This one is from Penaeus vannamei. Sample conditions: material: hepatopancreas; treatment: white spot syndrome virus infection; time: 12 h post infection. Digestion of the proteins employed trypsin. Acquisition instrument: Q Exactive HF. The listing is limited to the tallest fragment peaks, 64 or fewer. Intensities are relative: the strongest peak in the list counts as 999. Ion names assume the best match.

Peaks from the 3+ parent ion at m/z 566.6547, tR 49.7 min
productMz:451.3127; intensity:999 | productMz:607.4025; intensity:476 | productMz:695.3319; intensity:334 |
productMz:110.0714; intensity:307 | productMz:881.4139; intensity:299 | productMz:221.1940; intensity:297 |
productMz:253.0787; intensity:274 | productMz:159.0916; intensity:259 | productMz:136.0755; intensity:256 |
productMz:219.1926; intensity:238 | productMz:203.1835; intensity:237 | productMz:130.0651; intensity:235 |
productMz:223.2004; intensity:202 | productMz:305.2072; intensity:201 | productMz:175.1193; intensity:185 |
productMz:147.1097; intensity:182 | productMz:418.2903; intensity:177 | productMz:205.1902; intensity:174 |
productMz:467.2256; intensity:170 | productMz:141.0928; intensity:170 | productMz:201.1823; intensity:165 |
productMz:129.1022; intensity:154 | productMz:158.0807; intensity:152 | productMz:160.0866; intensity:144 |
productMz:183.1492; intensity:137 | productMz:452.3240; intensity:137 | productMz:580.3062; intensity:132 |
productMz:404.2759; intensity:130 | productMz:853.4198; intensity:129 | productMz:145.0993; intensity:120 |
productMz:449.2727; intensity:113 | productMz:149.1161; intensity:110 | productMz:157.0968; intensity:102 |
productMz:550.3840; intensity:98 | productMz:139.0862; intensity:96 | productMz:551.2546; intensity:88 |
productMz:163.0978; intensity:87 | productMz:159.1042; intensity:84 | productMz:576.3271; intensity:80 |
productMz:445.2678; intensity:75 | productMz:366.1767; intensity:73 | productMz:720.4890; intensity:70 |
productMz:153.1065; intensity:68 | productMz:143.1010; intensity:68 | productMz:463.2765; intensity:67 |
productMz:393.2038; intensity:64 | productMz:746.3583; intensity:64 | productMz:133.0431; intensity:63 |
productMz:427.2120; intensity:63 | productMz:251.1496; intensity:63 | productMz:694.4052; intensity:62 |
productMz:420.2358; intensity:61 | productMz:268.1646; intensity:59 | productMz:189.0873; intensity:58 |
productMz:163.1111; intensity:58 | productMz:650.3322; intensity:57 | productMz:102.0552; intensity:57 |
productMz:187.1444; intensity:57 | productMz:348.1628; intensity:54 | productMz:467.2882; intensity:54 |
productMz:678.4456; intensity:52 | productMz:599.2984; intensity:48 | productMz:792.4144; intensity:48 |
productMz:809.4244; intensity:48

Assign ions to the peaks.
- y1, 451.3127
- y2, 550.3840
- y3, 607.4025
- y4, 720.4890
- b4, 467.2256
- b5, 580.3062
- b6, 695.3319
- b7, 881.4139
- a2, 189.0873
- a7, 853.4198
- int(PLG), 268.1646
- int(HID), 366.1767
- Imm-H, 110.0714
- Imm-W, 159.0916

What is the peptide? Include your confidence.
DTIHIDWPLGVK[iTRAQ8plex]
How sure: firm, 99%

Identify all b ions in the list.
b4, b5, b6 and b7.

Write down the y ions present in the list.
y1, y2, y3 and y4.